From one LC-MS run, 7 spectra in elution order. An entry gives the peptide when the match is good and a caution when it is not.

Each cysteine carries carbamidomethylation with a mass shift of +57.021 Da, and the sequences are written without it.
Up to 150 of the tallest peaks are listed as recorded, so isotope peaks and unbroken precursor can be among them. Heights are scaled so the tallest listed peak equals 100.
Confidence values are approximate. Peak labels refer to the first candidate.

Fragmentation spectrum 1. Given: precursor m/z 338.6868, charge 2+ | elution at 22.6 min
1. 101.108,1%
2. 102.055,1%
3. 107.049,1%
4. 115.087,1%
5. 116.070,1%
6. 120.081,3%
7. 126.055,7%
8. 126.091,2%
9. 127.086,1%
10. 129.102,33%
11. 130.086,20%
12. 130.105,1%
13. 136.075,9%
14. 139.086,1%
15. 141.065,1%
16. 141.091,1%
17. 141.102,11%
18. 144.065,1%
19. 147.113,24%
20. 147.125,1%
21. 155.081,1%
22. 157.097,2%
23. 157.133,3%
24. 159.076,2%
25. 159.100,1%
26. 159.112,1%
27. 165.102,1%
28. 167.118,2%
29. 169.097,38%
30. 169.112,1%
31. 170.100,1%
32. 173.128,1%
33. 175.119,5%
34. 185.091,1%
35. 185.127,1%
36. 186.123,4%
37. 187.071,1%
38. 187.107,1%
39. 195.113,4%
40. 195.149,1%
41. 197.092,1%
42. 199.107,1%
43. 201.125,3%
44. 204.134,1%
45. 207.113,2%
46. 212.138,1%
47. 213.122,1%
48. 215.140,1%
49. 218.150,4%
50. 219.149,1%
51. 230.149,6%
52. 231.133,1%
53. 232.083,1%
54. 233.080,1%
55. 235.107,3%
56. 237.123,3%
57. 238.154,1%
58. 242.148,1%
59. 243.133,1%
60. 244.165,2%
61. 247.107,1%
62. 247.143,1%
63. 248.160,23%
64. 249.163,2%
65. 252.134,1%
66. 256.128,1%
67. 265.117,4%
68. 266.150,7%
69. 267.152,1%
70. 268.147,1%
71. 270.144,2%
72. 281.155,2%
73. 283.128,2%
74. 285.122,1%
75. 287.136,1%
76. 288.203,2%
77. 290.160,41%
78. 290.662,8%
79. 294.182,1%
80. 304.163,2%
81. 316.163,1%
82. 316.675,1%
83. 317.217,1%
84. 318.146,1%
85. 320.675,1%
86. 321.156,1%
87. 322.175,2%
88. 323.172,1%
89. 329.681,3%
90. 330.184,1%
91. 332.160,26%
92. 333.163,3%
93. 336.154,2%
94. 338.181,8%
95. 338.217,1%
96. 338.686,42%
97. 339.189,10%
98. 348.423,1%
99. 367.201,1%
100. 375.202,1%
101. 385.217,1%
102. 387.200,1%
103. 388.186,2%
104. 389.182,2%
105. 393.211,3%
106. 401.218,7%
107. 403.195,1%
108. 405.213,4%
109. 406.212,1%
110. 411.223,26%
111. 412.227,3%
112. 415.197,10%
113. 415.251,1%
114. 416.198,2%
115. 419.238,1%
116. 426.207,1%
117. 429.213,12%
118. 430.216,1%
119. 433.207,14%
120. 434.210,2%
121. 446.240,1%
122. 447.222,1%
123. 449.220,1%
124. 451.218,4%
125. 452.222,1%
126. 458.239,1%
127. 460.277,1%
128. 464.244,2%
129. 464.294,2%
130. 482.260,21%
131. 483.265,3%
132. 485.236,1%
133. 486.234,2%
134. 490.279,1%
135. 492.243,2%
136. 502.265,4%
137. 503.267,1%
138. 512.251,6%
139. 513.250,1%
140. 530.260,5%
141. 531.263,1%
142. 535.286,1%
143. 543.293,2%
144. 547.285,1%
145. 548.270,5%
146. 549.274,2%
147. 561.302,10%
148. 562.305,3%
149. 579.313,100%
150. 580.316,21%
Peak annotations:
precursor++: 338.69
y1-H2O: 129.10
y1: 147.11
y1-NH3: 130.09
y5-H2O: 429.21
precursor++ 13C: 339.19
b6-H2O: 512.25
b2: 230.15
b6: 530.26
y6: 548.27
y2-H2O: 186.12
a6: 502.27
b5++: 237.12
precursor-H2O++: 329.68
b3-NH3: 270.14
y6 13C: 549.27
b2-H2O: 212.14
y5-H2O 13C: 430.22
b6-H2O 13C: 513.25
a6 13C: 503.27
a1: 101.11
y1-H2O 13C: 130.11
b6 13C: 531.26
y2-NH3: 187.11
b2-NH3: 213.12
precursor-H2O++ 13C: 330.18
y2: 204.13
y5: 447.22
Candidate: KTGADGK, probability 30%

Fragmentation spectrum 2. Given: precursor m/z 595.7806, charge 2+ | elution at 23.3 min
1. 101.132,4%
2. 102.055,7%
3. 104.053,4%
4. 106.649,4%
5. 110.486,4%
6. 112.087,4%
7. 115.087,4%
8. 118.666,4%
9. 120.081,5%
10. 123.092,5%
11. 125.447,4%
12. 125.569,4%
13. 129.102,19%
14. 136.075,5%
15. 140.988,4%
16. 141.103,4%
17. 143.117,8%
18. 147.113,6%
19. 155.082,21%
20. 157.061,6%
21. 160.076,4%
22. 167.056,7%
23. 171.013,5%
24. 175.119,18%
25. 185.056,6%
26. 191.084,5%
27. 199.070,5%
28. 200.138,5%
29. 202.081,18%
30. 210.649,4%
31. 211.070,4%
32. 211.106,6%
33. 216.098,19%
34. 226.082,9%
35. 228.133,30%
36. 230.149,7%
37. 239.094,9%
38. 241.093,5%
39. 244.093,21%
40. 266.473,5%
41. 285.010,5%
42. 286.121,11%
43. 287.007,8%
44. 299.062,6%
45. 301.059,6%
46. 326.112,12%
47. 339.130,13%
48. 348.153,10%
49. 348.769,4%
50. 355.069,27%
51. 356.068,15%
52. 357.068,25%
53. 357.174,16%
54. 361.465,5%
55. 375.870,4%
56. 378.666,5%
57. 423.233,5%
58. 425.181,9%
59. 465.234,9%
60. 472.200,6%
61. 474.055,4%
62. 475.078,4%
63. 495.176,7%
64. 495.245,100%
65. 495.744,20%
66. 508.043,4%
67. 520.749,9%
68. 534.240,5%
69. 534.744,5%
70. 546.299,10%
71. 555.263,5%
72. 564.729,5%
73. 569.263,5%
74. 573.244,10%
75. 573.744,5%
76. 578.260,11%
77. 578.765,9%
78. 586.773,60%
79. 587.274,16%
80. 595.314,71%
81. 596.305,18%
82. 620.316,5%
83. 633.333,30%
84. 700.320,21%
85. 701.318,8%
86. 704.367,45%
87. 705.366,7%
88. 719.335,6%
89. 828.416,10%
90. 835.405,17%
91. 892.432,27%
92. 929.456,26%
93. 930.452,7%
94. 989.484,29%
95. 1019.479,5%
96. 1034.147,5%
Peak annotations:
y11++: 495.25
precursor-H2O++: 586.77
y8: 704.37
y7: 633.33
internal-GVA: 228.13
y11: 989.48
y10: 892.43
y11++ 13C: 495.74
internal-ASG: 216.10
b2: 202.08
y1: 175.12
y9: 835.41
precursor-H2O++ 13C: 587.27
b4-NH3: 339.13
internal-PGM: 286.12
y6: 546.30
y8 13C: 705.37
b2-NH3: 185.06
imm M: 104.05
imm R-NH3: 112.09
Candidate: SNPGMASGSGVAR, probability 95%

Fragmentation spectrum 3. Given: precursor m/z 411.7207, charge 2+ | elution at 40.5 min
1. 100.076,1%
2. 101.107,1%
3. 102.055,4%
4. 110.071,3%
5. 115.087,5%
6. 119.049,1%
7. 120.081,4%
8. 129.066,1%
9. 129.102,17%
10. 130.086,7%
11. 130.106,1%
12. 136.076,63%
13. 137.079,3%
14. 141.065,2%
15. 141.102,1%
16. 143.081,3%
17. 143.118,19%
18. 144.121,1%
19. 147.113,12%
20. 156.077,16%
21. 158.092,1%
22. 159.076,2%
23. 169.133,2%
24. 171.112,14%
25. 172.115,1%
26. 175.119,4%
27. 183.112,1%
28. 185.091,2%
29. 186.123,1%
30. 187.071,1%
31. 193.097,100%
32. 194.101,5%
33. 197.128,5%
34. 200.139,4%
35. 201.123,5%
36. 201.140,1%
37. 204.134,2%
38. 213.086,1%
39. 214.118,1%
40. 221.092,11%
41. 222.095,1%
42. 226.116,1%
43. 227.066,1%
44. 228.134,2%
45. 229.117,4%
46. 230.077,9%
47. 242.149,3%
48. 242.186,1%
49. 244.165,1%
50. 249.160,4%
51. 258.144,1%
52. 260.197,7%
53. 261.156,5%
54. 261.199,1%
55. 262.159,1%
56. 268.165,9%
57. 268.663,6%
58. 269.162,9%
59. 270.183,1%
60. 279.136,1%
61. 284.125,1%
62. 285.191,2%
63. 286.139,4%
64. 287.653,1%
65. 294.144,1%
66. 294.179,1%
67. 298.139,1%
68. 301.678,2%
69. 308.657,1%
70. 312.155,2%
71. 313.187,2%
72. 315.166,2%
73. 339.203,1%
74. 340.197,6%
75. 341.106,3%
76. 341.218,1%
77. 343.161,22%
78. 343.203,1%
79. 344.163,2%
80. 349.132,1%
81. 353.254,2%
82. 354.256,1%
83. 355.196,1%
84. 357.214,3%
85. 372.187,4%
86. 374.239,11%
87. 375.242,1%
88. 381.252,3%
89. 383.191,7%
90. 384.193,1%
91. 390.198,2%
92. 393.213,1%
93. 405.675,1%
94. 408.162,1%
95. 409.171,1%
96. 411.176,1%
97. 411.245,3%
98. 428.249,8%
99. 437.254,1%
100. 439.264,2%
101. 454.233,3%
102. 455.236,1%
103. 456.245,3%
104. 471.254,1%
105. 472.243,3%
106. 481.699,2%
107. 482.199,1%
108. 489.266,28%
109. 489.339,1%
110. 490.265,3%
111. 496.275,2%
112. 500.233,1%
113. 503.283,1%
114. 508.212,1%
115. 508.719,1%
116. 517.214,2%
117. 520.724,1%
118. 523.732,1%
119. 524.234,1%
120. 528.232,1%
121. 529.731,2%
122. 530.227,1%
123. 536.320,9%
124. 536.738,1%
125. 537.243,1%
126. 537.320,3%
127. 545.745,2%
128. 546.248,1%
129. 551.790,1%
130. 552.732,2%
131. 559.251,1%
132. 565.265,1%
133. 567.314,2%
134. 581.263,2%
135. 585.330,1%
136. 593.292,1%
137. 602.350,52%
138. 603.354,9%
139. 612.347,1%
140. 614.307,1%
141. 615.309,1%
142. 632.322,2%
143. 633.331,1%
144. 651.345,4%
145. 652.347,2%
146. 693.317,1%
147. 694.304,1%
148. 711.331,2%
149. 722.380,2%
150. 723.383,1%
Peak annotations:
a2: 193.10
imm Y: 136.08
y5: 602.35
y4: 489.27
internal-IDN: 343.16
y1-H2O: 129.10
y1: 147.11
y3: 374.24
b2: 221.09
y5 13C: 603.35
internal-DN: 230.08
y1-NH3: 130.09
y2: 260.20
a2 13C: 194.10
internal-ID-CO: 201.12
internal-ID: 229.12
internal-NI-CO: 200.14
y4 13C: 490.27
internal-IDNI: 456.25
y4-NH3: 472.24
y3-NH3: 357.21
imm Y 13C: 137.08
internal-NI: 228.13
y5++: 301.68
internal-IDN 13C: 344.16
y2-H2O: 242.19
imm K: 101.11
y3 13C: 375.24
y1-H2O 13C: 130.11
y2 13C: 261.20
y4-H2O: 471.25
b2 13C: 222.10
internal-NI-CO 13C: 201.14
Candidate: GYIDNIK, probability 85%

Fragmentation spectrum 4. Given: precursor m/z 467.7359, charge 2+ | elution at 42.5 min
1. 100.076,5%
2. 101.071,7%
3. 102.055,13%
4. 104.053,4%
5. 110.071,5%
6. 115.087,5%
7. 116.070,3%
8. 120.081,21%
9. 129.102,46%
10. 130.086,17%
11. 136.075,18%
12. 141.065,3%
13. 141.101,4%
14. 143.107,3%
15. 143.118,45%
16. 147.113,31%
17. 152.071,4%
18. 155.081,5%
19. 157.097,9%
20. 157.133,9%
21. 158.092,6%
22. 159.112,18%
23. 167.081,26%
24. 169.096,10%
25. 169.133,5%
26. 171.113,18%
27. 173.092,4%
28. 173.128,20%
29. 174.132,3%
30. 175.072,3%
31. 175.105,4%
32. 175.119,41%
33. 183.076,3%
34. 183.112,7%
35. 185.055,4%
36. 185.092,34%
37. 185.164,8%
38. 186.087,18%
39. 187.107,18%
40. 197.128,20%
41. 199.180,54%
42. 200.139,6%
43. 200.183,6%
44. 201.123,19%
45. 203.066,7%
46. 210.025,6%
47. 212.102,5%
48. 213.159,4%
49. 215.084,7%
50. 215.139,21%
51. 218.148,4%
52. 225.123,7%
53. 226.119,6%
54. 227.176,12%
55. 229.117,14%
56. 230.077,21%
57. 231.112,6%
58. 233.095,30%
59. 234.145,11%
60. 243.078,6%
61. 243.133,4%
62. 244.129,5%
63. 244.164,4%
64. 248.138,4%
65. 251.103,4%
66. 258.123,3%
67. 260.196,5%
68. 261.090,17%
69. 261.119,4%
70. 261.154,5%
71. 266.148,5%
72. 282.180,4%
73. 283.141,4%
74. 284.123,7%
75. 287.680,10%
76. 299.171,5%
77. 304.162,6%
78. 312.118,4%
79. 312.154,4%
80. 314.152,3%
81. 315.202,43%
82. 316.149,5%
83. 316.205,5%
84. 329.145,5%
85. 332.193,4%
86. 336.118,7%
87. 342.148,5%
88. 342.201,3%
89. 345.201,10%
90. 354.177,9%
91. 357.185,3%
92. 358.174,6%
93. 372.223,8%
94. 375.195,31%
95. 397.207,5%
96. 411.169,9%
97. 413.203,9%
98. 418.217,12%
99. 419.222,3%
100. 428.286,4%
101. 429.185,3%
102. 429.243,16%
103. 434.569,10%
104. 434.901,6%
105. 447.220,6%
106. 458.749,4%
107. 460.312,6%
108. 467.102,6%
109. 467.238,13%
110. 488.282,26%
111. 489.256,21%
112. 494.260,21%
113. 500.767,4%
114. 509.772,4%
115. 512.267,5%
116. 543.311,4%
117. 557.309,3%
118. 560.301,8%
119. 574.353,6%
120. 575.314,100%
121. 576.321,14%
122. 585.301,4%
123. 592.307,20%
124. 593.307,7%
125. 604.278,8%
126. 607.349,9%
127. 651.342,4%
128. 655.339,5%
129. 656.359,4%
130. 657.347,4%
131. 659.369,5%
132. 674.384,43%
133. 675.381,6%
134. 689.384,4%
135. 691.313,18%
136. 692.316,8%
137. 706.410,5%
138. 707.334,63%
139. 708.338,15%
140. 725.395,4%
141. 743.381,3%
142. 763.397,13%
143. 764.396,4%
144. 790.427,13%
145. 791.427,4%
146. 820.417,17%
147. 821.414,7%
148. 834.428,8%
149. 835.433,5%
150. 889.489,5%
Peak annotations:
y5: 575.31
y6: 674.38
y1: 175.12
y3: 375.20
a2: 233.10
y4: 488.28
b2: 261.09
y5 13C: 576.32
a1: 102.06
b2-H2O: 243.08
y3-NH3: 358.17
y6 13C: 675.38
y2: 304.16
y1-NH3: 158.09
b3-H2O: 342.15
imm M: 104.05
y5-H2O: 557.31
y3-H2O: 357.19
b4-H2O: 429.19
Candidate: EMVSLAER, probability 95%
Further peaks fit a co-eluting peptide: QFVIDANK [z=2] - y1 147.11, y2 261.15, y3 332.19, y4 447.22, y5 560.30, y6 659.37

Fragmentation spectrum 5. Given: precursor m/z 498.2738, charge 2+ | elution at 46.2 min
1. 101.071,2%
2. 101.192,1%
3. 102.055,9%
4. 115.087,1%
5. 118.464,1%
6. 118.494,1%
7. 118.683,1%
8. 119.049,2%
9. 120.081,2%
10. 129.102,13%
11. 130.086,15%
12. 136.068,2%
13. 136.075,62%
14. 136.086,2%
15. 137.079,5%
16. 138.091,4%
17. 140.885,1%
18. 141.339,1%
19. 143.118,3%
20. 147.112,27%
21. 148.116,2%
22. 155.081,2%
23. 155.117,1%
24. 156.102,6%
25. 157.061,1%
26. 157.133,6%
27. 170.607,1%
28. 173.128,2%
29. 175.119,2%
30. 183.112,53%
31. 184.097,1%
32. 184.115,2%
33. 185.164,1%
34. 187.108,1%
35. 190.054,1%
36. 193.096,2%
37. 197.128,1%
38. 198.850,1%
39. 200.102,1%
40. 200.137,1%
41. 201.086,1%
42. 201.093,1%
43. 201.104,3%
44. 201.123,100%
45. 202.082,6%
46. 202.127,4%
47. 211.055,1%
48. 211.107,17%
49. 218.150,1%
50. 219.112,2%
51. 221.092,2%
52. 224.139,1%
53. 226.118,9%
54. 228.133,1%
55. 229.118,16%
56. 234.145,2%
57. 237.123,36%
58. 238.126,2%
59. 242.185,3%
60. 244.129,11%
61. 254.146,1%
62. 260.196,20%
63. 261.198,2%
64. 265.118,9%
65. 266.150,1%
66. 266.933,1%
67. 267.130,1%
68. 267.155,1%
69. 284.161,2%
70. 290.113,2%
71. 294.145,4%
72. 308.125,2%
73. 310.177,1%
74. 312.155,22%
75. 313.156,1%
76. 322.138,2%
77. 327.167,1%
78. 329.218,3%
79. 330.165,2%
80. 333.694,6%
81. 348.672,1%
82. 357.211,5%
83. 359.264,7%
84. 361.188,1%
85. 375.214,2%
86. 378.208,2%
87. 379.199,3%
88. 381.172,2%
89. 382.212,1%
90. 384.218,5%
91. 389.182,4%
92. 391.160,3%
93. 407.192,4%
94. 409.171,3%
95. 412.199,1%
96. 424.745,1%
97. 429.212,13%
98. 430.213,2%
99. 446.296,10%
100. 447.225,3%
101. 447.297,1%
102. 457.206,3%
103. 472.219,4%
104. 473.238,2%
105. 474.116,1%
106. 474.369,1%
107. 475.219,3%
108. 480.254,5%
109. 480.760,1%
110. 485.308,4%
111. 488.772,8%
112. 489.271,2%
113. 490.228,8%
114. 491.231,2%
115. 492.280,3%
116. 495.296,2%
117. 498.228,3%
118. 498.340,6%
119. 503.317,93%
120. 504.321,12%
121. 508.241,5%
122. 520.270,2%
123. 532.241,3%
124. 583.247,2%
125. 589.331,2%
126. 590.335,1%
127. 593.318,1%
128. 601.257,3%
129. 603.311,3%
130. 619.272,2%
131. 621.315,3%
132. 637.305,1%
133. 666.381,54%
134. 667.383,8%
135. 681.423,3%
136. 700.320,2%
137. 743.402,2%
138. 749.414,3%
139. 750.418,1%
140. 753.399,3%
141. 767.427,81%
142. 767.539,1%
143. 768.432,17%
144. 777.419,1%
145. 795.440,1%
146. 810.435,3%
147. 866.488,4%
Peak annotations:
a2: 201.12
y5: 503.32
y7: 767.43
imm Y: 136.08
y6: 666.38
internal-TY-CO: 237.12
y1: 147.11
b3-H2O: 312.16
y2: 260.20
y7 13C: 768.43
b2-H2O: 211.11
b2: 229.12
y1-NH3: 130.09
y1-H2O: 129.10
y5 13C: 504.32
internal-GSV: 244.13
y4: 446.30
internal-GSV-H2O: 226.12
internal-TY: 265.12
a1: 102.06
y6 13C: 667.38
y3: 359.26
y6++: 333.69
y7++: 384.22
internal-GSVI: 357.21
imm Y 13C: 137.08
a2 13C: 202.13
y5-H2O: 485.31
y8: 866.49
internal-YGSV: 407.19
b5-H2O: 532.24
internal-TYGS: 409.17
y2-H2O: 242.19
y7-H2O: 749.41
b4-H2O: 475.22
y7-H2O++: 375.21
internal-YGS: 308.13
internal-YGS-H2O: 290.11
internal-TY-CO 13C: 238.13
internal-YG-CO: 193.10
internal-YG: 221.09
y1 13C: 148.12
internal-TYG: 322.14
y2 13C: 261.20
b3: 330.17
b6-H2O: 619.27
internal-SV: 187.11
b3-H2O 13C: 313.16
y4 13C: 447.30
y8-H2O++: 424.75
y7-H2O 13C: 750.42
Candidate: EVTYGSVIK, probability 99%

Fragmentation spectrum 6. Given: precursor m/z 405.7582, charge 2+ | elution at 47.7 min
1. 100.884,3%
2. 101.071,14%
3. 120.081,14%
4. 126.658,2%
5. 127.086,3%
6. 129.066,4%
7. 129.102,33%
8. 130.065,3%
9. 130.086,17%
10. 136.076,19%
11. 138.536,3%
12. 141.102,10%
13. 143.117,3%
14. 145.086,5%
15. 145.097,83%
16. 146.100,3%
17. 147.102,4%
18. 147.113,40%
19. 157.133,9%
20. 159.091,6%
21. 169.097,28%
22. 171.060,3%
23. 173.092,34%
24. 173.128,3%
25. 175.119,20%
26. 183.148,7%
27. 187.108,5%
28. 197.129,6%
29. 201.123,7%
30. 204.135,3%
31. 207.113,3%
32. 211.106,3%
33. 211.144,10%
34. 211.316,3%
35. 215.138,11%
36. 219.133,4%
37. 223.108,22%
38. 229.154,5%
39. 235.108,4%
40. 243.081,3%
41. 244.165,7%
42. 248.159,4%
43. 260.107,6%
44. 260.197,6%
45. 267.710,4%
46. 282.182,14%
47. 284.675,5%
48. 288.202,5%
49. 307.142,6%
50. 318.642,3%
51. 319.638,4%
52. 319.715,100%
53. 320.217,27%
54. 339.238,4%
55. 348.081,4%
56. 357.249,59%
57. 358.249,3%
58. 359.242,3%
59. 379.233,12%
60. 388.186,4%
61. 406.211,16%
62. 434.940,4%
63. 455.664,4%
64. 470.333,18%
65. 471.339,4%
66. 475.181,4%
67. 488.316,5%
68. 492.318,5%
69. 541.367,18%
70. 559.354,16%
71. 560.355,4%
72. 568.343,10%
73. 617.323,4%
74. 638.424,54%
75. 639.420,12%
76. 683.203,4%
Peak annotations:
y6++: 319.72
a2: 145.10
y3: 357.25
y6: 638.42
y1: 147.11
b2: 173.09
y1-H2O: 129.10
internal-AP: 169.10
y6++ 13C: 320.22
y4: 470.33
y5: 541.37
y1-NH3: 130.09
internal-PAL: 282.18
internal-PALP: 379.23
internal-AP-CO: 141.10
internal-LP: 211.14
internal-LP-CO: 183.15
y2: 260.20
internal-PALPL: 492.32
y3-H2O: 339.24
y4 13C: 471.34
a2 13C: 146.10
y3 13C: 358.25
Candidate: TAPALPLK, probability 95%

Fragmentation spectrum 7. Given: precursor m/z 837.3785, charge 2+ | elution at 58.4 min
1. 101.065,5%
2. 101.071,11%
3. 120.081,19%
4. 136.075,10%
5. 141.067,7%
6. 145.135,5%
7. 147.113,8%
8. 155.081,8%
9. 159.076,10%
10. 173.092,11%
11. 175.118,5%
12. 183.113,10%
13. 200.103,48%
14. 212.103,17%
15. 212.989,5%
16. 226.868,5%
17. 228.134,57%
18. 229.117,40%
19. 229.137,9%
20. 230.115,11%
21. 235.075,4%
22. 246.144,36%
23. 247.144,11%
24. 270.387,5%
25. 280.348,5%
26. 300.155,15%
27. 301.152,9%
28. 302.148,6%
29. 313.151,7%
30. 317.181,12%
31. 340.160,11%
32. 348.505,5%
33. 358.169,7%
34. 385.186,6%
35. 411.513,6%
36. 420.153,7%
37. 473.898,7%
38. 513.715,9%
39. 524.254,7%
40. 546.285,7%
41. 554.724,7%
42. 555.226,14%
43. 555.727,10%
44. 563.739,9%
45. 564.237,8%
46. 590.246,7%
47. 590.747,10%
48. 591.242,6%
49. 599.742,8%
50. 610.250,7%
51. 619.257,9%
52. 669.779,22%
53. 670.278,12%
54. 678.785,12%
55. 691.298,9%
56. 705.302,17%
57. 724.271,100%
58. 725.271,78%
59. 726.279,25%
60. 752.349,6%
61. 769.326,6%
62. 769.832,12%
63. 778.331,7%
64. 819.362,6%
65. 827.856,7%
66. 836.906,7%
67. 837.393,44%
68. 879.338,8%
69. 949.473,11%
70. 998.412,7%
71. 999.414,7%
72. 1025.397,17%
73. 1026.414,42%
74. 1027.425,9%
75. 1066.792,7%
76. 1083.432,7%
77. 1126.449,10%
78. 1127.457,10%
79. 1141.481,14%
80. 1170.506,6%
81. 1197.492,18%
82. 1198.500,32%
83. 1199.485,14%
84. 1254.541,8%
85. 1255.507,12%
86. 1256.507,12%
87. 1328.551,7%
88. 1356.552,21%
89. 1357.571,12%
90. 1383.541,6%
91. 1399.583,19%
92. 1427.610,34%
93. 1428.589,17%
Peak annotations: none
Candidate: no peptide assigned

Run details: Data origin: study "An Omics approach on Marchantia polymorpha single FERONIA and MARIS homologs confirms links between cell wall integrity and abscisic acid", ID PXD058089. The sample derives from Marchantia polymorpha. Conditions of this sample: run type: fraction series; material: thallus with rhizoids; pooled conditions: Tak-1, Tak-2, Mpfer-1, Mpmri-1; extract: strong cation exchange fractionation; fraction: SCX fraction 5. The protease used was trypsin. These are HCD spectra acquired on Q Exactive Plus.